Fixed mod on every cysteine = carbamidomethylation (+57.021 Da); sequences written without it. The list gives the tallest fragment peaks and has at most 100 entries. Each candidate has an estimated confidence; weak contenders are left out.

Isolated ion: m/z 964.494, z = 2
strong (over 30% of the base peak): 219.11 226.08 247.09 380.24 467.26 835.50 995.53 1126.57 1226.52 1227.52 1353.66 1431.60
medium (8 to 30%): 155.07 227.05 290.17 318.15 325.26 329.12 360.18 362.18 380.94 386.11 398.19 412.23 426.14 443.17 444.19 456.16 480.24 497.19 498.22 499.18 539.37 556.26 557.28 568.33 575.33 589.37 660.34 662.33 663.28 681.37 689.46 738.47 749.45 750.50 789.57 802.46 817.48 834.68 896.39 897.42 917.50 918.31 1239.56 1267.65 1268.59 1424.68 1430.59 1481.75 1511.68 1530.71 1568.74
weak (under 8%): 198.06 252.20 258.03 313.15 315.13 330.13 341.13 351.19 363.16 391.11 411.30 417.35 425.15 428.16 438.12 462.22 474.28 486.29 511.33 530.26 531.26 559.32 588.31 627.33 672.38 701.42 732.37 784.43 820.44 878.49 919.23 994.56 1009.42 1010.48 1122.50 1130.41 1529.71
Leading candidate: FVLSGANIMCPGLTSPGAK(+8.01) (prob. 0.99)
Elemental formula: C78[13C]6H138N20[15N]2O25S2
Monoisotopic mass: 1926.9787 Da
Cleavages seen: 16 of 18
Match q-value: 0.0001
Precursor neutral mass: 1926.973 Da
Order not shown by the fragments: F1-V2, P16-G17
Assignments:
155.07 y_1+
226.08 y_2+
380.24 y_4+
467.26 y_5+
568.33 y_6+
681.37 y_7+
738.47 y_8+
835.50 y_9+
995.53 y_10+
1126.57 y_11+
1239.56 y_12+
1353.66 y_13+
1424.68 y_14+
1481.75 y_15+
1568.74 y_16+
247.09 b_2+
360.18 b_3+
575.33 b_6+
689.46 b_7+
802.46 b_8+
362.18 y_4-H2O+
817.48 y_9-H2O+
732.37 y_15-H2O++
486.29 b_5-H2O+
672.38 b_7-NH3+
784.43 b_8-H2O+
1530.71 b_15-H2O+
219.11 a_2+

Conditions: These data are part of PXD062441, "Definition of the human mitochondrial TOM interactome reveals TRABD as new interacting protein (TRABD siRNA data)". The sample derives from Homo sapiens. Sample conditions: strain: HEK293 Flp-In T-REx; material: whole cell lysate; medium: SILAC DMEM high glucose with 10% dialyzed FBS; time: 72 h after siRNA transfection; silac mix: TRABD siRNA versus non-targeting siRNA. The proteins were cleaved with trypsin. MS2 spectra: HCD, acquired on Orbitrap Ascend. Fragment m/z values are accurate only to about 0.5.